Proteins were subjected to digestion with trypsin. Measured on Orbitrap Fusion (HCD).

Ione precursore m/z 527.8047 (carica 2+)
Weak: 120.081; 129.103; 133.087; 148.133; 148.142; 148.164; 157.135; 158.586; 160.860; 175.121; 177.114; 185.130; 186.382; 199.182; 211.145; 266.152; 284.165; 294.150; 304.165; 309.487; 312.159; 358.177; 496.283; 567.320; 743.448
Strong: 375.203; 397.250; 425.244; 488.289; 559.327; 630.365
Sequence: [Gln->pyro-Glu]-QSLIAAIAER
Confidence in the match: 0.99
Modified residues: cyclisation to pyroglutamate on the N-terminus
Elemental formula: C46H79N13O15
Calculated mass: 1053.5819 Da
Intensity explained: 86%
Bond coverage: 7 of 9
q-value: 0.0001
Neutral mass: 1053.595 Da
Order not fixed by the main ion series: Q1-L3
Matched peaks:
157.135	int. IA-28
175.121	y1
185.130	int. IA
284.165	a3
294.150	b3-18
304.165	y2
312.159	b3
358.177	y3-17
375.203	y3
397.250	a4
425.244	b4
488.289	y4
496.283	b5
559.327	y5
567.320	b6
630.365	y6
743.448	y7